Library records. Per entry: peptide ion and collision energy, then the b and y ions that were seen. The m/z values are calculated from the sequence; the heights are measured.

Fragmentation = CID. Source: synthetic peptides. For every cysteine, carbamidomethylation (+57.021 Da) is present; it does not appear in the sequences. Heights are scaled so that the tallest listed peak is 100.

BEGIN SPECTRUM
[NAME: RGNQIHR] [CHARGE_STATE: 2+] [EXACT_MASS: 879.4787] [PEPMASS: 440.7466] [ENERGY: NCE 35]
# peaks
x:706.374; I:100; assignment:b_6
x:175.119; I:63; assignment:y_1
x:569.315; I:25; assignment:b_5
x:724.385; I:24; assignment:y_6
x:353.691; I:20; assignment:b_6++
x:362.696; I:13; assignment:y_6++
x:667.363; I:11; assignment:y_5
x:425.262; I:10; assignment:y_3
x:312.178; I:8; assignment:y_2
x:456.231; I:6; assignment:b_4
x:553.320; I:6; assignment:y_4
x:328.173; I:4; assignment:b_3
x:277.164; I:2; assignment:y_4++
x:214.130; I:2; assignment:b_2
x:334.185; I:1; assignment:y_5++
x:285.161; I:1; assignment:b_5++
END SPECTRUM

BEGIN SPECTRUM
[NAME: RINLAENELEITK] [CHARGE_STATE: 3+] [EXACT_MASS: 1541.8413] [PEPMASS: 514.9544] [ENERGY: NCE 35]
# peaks
x:470.746; I:100; assignment:b_8++
x:603.371; I:63; assignment:y_5
x:497.319; I:53; assignment:b_4
x:284.682; I:44; assignment:b_5++
x:568.357; I:35; assignment:b_5
x:490.287; I:31; assignment:y_4
x:698.875; I:30; assignment:b_12++
x:697.399; I:24; assignment:b_6
x:423.732; I:24; assignment:y_7++
x:648.351; I:23; assignment:b_11++
x:846.457; I:20; assignment:y_7
x:349.203; I:16; assignment:b_6++
x:591.809; I:15; assignment:b_10++
x:361.245; I:15; assignment:y_3
x:975.499; I:13; assignment:y_8
x:248.160; I:12; assignment:y_2
x:488.253; I:12; assignment:y_8++
x:527.288; I:12; assignment:b_9++
x:406.225; I:12; assignment:b_7++
x:732.414; I:11; assignment:y_6
x:384.235; I:10; assignment:b_3
x:270.192; I:9; assignment:b_2
x:940.485; I:8; assignment:b_8
x:693.877; I:7; assignment:y_12++
x:249.163; I:4; assignment:b_4++
x:811.442; I:4; assignment:b_7
x:147.113; I:2; assignment:y_1
x:1182.611; I:1; assignment:b_10
x:245.647; I:1; assignment:y_4++
x:523.772; I:1; assignment:y_9++
x:302.189; I:1; assignment:y_5++
x:580.314; I:1; assignment:y_10++
x:366.711; I:1; assignment:y_6++
x:1053.569; I:1; assignment:b_9
x:637.335; I:1; assignment:y_11++
x:181.126; I:1; assignment:y_3++
x:1046.536; I:1; assignment:y_9
x:192.621; I:1; assignment:b_3++
x:1295.695; I:1; assignment:b_11
END SPECTRUM

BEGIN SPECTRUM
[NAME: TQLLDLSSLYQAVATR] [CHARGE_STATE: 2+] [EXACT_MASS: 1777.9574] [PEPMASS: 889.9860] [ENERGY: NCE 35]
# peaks
x:808.431; I:100; assignment:y_7
x:1095.579; I:78; assignment:y_10
x:1432.768; I:64; assignment:b_13
x:1008.547; I:64; assignment:y_9
x:347.204; I:55; assignment:y_3
x:645.368; I:41; assignment:y_6
x:921.515; I:36; assignment:y_8
x:517.309; I:34; assignment:y_5
x:971.541; I:34; assignment:b_9
x:1323.690; I:33; assignment:y_12
x:684.393; I:31; assignment:b_6
x:446.272; I:25; assignment:y_4
x:1208.663; I:25; assignment:y_11
x:771.425; I:23; assignment:b_7
x:1333.700; I:22; assignment:b_12
x:858.457; I:19; assignment:b_8
x:571.309; I:17; assignment:b_5
x:1262.663; I:15; assignment:b_11
x:1134.604; I:15; assignment:b_10
x:1436.774; I:13; assignment:y_13
x:343.198; I:12; assignment:b_3
x:1549.858; I:11; assignment:y_14
x:456.282; I:10; assignment:b_4
x:1503.805; I:8; assignment:b_14
x:775.433; I:8; assignment:y_14++
x:1604.853; I:5; assignment:b_15
x:276.167; I:4; assignment:y_2
x:839.462; I:3; assignment:y_15++
x:604.835; I:2; assignment:y_11++
x:662.349; I:2; assignment:y_12++
x:548.293; I:1; assignment:y_10++
x:461.261; I:1; assignment:y_8++
x:504.777; I:1; assignment:y_9++
END SPECTRUM

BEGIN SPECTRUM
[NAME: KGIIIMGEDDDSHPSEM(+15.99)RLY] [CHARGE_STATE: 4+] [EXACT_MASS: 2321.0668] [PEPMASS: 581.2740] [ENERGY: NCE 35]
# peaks
x:740.804; I:100; assignment:y_12++
x:833.836; I:100; assignment:y_14++
x:525.376; I:78; assignment:b_5
x:683.291; I:42; assignment:y_11++
x:656.416; I:37; assignment:b_6
x:805.325; I:24; assignment:y_13++
x:625.777; I:22; assignment:y_10++
x:412.292; I:20; assignment:b_4
x:556.227; I:19; assignment:y_14+++
x:637.601; I:16; assignment:y_16+++
x:637.800; I:16; assignment:b_12++
x:899.356; I:16; assignment:y_15++
x:594.284; I:15; assignment:b_11++
x:675.296; I:15; assignment:y_17+++
x:713.438; I:14; assignment:b_7
x:714.338; I:13; assignment:b_19+++
x:537.219; I:13; assignment:y_13+++
x:568.264; I:12; assignment:y_9++
x:421.744; I:11; assignment:b_8++
x:524.748; I:9; assignment:y_8++
x:842.480; I:8; assignment:b_8
x:536.771; I:8; assignment:b_10++
x:357.223; I:8; assignment:b_7++
x:328.712; I:8; assignment:b_6++
x:479.257; I:6; assignment:b_9++
x:456.218; I:6; assignment:y_7++
x:731.998; I:6; assignment:y_19+++
x:182.081; I:5; assignment:y_1
x:407.692; I:5; assignment:y_6++
x:299.208; I:4; assignment:b_3
x:676.644; I:4; assignment:b_18+++
x:706.330; I:3; assignment:b_13++
x:798.372; I:3; assignment:b_15++
x:451.266; I:2; assignment:y_3
x:727.344; I:2; assignment:y_5
x:295.165; I:2; assignment:y_2
x:624.610; I:2; assignment:b_17+++
x:503.573; I:1; assignment:b_14+++
x:598.302; I:1; assignment:y_4
x:471.222; I:1; assignment:b_13+++
x:263.192; I:1; assignment:b_5++
x:957.507; I:1; assignment:b_9
x:911.429; I:1; assignment:y_7
x:814.376; I:1; assignment:y_6
x:226.137; I:1; assignment:y_3++
x:379.178; I:1; assignment:y_9+++
x:417.521; I:1; assignment:y_10+++
x:186.124; I:1; assignment:b_2
x:364.176; I:1; assignment:y_5++
x:936.411; I:1; assignment:b_17++
x:350.168; I:1; assignment:y_8+++
x:1012.440; I:1; assignment:y_17++
x:1014.462; I:1; assignment:b_18++
x:1048.488; I:1; assignment:y_8
x:1072.534; I:1; assignment:b_10
x:1135.520; I:1; assignment:y_9
x:1250.547; I:1; assignment:y_10
x:1274.593; I:1; assignment:b_12
x:1411.652; I:1; assignment:b_13
END SPECTRUM

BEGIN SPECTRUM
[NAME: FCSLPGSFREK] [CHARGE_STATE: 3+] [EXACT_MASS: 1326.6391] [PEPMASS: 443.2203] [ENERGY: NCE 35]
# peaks
x:410.719; I:100; assignment:y_7++
x:590.793; I:45; assignment:y_10++
x:591.274; I:42; assignment:b_10++
x:308.106; I:33; assignment:b_2
x:820.431; I:12; assignment:y_7
x:432.257; I:9; assignment:y_3
x:467.261; I:8; assignment:y_8++
x:723.378; I:3; assignment:y_6
x:579.325; I:3; assignment:y_4
x:508.222; I:3; assignment:b_4
x:395.138; I:3; assignment:b_3
x:333.682; I:2; assignment:y_5++
x:666.357; I:2; assignment:y_5
x:362.193; I:1; assignment:y_6++
x:290.166; I:1; assignment:y_4++
x:526.753; I:1; assignment:b_9++
x:147.113; I:1; assignment:y_1
x:662.297; I:1; assignment:b_6
x:276.155; I:1; assignment:y_2
x:749.329; I:1; assignment:b_7
x:933.515; I:1; assignment:y_8
x:1052.498; I:1; assignment:b_9
x:1020.547; I:1; assignment:y_9
END SPECTRUM

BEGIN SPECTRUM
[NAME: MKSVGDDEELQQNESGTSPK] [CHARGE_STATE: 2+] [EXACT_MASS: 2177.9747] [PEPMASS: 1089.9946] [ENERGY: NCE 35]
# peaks
x:1446.671; I:100; assignment:y_13
x:1188.585; I:98; assignment:y_11
x:947.443; I:83; assignment:y_9
x:1561.698; I:82; assignment:y_14
x:1075.501; I:78; assignment:y_10
x:819.384; I:73; assignment:y_8
x:1317.628; I:66; assignment:y_12
x:1733.746; I:61; assignment:y_16
x:733.319; I:54; assignment:b_7
x:576.299; I:49; assignment:y_6
x:1232.546; I:49; assignment:b_11
x:618.292; I:41; assignment:b_6
x:991.404; I:35; assignment:b_9
x:1919.846; I:31; assignment:y_18
x:1360.605; I:28; assignment:b_12
x:705.341; I:28; assignment:y_7
x:1104.488; I:26; assignment:b_10
x:1603.690; I:25; assignment:b_14
x:1832.814; I:25; assignment:y_17
x:489.267; I:21; assignment:y_5
x:862.361; I:20; assignment:b_8
x:1935.824; I:18; assignment:b_18
x:1474.648; I:16; assignment:b_13
x:1676.725; I:15; assignment:y_15
x:1848.792; I:11; assignment:b_17
x:446.243; I:10; assignment:b_4
x:331.198; I:10; assignment:y_3
x:1690.722; I:9; assignment:b_15
x:802.349; I:9; assignment:b_14++
x:916.911; I:7; assignment:y_17++
x:432.245; I:6; assignment:y_4
x:1016.942; I:6; assignment:b_19++
x:659.318; I:5; assignment:y_12++
x:968.415; I:5; assignment:b_18++
x:347.175; I:5; assignment:b_3
x:503.265; I:5; assignment:b_5
x:867.377; I:4; assignment:y_16++
x:1747.744; I:3; assignment:b_16
x:781.352; I:3; assignment:y_14++
x:874.376; I:2; assignment:b_16++
x:838.866; I:1; assignment:y_15++
x:924.899; I:1; assignment:b_17++
x:538.254; I:1; assignment:y_10++
END SPECTRUM

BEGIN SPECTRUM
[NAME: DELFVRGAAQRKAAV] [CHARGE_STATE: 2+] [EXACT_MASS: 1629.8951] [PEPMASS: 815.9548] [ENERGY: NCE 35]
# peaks
x:758.441; I:100; assignment:y_14++
x:693.920; I:44; assignment:y_13++
x:871.511; I:11; assignment:y_9
x:760.399; I:7; assignment:b_6
x:622.331; I:5; assignment:b_11++
x:686.378; I:4; assignment:b_12++
x:743.452; I:4; assignment:y_7
x:721.897; I:2; assignment:b_13++
x:1087.553; I:2; assignment:b_10
x:959.495; I:2; assignment:b_9
x:358.161; I:2; assignment:b_3
x:505.229; I:2; assignment:b_4
x:757.415; I:2; assignment:b_14++
x:544.280; I:2; assignment:b_10++
x:544.357; I:2; assignment:y_5
x:245.077; I:2; assignment:b_2
x:388.255; I:1; assignment:y_4
x:637.378; I:1; assignment:y_12++
x:672.415; I:1; assignment:y_6
x:514.310; I:1; assignment:y_10++
x:888.457; I:1; assignment:b_8
x:1243.654; I:1; assignment:b_11
x:563.844; I:1; assignment:y_11++
x:1027.612; I:1; assignment:y_10
x:604.298; I:1; assignment:b_5
x:480.251; I:1; assignment:b_9++
x:436.259; I:1; assignment:y_9++
x:372.230; I:1; assignment:y_7++
x:409.214; I:1; assignment:b_7++
x:1442.786; I:1; assignment:b_13
x:1126.680; I:1; assignment:y_11
END SPECTRUM

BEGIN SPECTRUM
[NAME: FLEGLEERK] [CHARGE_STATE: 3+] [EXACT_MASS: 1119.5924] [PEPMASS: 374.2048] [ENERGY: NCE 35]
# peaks
x:430.727; I:100; assignment:y_7++
x:487.269; I:22; assignment:y_8++
x:487.751; I:13; assignment:b_8++
x:261.160; I:11; assignment:b_2
x:366.206; I:11; assignment:y_6++
x:432.257; I:3; assignment:y_3
x:303.214; I:2; assignment:y_2
x:152.111; I:1; assignment:y_2++
x:561.299; I:1; assignment:y_4
x:337.695; I:1; assignment:y_5++
x:216.632; I:1; assignment:y_3++
x:390.202; I:1; assignment:b_3
x:147.113; I:1; assignment:y_1
x:447.224; I:1; assignment:b_4
x:560.308; I:1; assignment:b_5
x:281.153; I:1; assignment:y_4++
x:818.393; I:1; assignment:b_7
x:689.350; I:1; assignment:b_6
x:731.405; I:1; assignment:y_6
x:674.383; I:1; assignment:y_5
x:860.447; I:1; assignment:y_7
END SPECTRUM